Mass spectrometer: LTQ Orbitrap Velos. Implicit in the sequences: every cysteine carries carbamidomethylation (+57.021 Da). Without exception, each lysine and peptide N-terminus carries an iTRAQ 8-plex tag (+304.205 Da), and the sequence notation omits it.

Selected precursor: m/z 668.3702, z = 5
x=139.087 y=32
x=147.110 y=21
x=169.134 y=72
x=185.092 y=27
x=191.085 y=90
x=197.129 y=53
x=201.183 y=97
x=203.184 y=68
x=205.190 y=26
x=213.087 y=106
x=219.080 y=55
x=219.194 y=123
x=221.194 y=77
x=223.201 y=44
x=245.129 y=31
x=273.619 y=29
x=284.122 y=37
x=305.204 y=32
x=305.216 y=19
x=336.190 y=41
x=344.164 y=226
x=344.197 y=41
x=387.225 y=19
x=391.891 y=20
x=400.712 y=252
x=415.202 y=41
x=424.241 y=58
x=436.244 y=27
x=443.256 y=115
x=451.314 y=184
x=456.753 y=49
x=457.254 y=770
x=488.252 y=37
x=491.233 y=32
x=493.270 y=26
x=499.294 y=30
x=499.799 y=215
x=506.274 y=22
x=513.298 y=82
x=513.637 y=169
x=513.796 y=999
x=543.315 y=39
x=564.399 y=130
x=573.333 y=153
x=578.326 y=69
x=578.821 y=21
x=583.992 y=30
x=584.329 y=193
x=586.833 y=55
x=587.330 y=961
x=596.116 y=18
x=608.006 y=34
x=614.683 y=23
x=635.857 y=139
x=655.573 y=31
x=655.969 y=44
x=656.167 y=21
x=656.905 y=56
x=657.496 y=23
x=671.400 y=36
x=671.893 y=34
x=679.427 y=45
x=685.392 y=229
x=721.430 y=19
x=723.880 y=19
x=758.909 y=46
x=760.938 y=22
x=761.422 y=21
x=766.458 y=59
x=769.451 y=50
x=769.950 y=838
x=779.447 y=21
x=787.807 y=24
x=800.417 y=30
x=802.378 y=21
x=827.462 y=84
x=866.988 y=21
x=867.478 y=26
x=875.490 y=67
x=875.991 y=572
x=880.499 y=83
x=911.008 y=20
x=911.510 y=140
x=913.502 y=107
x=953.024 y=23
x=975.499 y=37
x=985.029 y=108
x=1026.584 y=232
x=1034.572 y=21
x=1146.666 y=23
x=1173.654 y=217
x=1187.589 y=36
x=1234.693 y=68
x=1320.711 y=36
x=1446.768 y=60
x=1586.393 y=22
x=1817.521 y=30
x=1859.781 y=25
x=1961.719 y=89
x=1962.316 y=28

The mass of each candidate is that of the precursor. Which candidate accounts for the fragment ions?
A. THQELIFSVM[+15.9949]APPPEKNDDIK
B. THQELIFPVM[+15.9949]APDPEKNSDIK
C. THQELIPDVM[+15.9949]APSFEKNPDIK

The peptide is THQELIFPVM[+15.9949]APDPEKNSDIK (B).

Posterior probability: 0.99
Peak identities:
b6++ 513.796
b7++ 587.330
y8++ 769.950
b5++ 457.254
y10++ 875.991
b4++ 400.712
b6 1026.584
b9++ 685.392
int. PVM[+15.9949] 344.164
b7 1173.654
y10+++ 584.329
y1 451.314
y8+++ 513.637
y11++ 911.510
b8++ 635.857
y2 564.399
y12++ 985.029
b5 913.502
int. PD 213.087
int. M[+15.9949]A-CO 191.085
y9++ 827.462
y5 880.499
int. PV-CO 169.134
b7-H2O++ 578.326
y4 766.458
y6++ 656.905
int. M[+15.9949]A 219.080
int. PV 197.129
b10++ 758.909
y3 679.427
int. PVM[+15.9949]A 415.202
b3++ 336.190
int. FPV 344.197
b2 543.315
int. PEKNSD 975.499
int. APD 284.122
y11+++ 608.006
int. FPVM[+15.9949] 491.233
prec-CH4SO^5 655.573
int. FP 245.129
b4 800.417
int. PD-CO 185.092
y10-NH3++ 867.478
y12-CH4SO++ 953.024
y8-H2O++ 760.938
b7-NH3++ 578.821
y10-H2O++ 866.988
y7++ 721.430
tag ion 305.216